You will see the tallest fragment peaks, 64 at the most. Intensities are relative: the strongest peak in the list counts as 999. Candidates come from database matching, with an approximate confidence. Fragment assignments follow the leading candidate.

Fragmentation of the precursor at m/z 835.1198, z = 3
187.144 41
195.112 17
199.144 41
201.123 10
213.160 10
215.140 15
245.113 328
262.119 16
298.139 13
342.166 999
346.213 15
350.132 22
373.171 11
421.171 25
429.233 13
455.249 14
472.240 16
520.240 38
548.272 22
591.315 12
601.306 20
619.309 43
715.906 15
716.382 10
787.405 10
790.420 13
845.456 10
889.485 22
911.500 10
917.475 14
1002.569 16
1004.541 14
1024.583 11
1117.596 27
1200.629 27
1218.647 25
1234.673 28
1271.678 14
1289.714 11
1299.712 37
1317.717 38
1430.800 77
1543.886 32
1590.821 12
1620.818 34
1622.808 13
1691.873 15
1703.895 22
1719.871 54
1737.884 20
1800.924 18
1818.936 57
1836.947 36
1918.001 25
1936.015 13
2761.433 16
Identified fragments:
m/z 195.112: internal-PP
m/z 199.144: b2
m/z 201.123: internal-TV
m/z 213.160: internal-VI
m/z 245.113: y2
m/z 342.166: y3
m/z 346.213: b3
m/z 350.132: internal-FSD
m/z 421.171: internal-FSDA
m/z 429.233: internal-VIDT
m/z 455.249: y4
m/z 548.272: b5
m/z 591.315: a6
m/z 619.309: b6
m/z 1818.936: b18-H2O
m/z 1836.947: b18
m/z 1918.001: b19-H2O
m/z 1936.015: b19
Call: VVFSDAPVSNGVVHVIDTVLIPPE
Reliability: 0.90
Elemental formula: C115H183N27O35 | Calculated mass: 2502.3370 Da | Precursor mass error: +0.2 ppm | Bonds covered: 9 of 23 | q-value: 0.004 | Observed mass: 2502.338 Da | Cleavage: one end was not made by the enzyme | Residues whose order the peaks leave open: S4-D5, P7-T18, P23-E24

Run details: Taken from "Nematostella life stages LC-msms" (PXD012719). Sample source (organism): Nematostella vectensis. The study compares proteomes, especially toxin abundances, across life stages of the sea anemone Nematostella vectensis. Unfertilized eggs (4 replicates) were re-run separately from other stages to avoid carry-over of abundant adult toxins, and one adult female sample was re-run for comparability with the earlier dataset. The digestion used trypsin. The mass spectrometer was Q Exactive. The software merged each recognised isotope cluster into one peak at charge 1.